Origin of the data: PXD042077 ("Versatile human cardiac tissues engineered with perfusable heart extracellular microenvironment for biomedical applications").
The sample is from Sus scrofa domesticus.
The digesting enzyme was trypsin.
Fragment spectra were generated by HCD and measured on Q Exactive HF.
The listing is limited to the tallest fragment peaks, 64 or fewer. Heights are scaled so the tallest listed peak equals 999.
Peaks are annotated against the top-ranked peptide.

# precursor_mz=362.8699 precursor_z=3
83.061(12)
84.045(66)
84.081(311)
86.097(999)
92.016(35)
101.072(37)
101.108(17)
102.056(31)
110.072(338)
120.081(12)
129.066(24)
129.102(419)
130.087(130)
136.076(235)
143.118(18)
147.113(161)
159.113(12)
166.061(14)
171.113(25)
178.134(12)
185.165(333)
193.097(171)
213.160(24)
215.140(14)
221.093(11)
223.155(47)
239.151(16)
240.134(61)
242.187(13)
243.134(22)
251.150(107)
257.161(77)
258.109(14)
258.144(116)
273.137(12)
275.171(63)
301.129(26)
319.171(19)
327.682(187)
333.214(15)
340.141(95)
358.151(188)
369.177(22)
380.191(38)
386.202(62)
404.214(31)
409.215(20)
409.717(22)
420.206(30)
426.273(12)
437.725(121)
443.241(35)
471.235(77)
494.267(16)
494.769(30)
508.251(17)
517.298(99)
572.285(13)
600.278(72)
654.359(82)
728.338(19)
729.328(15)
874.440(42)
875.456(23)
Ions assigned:
147.113  y1+
275.171  y2+
404.214  y3+
517.298  y4+
654.359  y5+
327.682  y5++
409.215  y6++
874.440  y7+
437.725  y7++
494.267  y8++
213.160  b2+
129.102  y1-H2O+
130.087  y1-NH3+
257.161  y2-H2O+
258.144  y2-NH3+
386.202  y3-H2O+
319.171  y5-NH3++
185.165  a2+
242.187  a3+
143.118  int(IG-CO)
171.113  int(IG)
193.097  int(GY-CO)
215.140  int(LE-CO)
221.093  int(GY)
223.155  int(HL-CO)
243.134  int(LE)
251.150  int(HL)
258.109  int(EQ)
273.137  int(YH-CO)
301.129  int(YH)
358.151  int(GYH)
380.191  int(HLE)
471.235  int(IGYH)
508.251  int(HLEQ)
84.045  imm E-H2O
84.081  imm K-NH3
86.097  imm L/I
101.072  imm Q
101.108  imm K
102.056  imm E
110.072  imm H
136.076  imm Y
Putative peptide: VIGYHLEQK
Reliability: confident
Modified residues: none; Bond coverage: 8 of 8; Order not shown by the fragments: none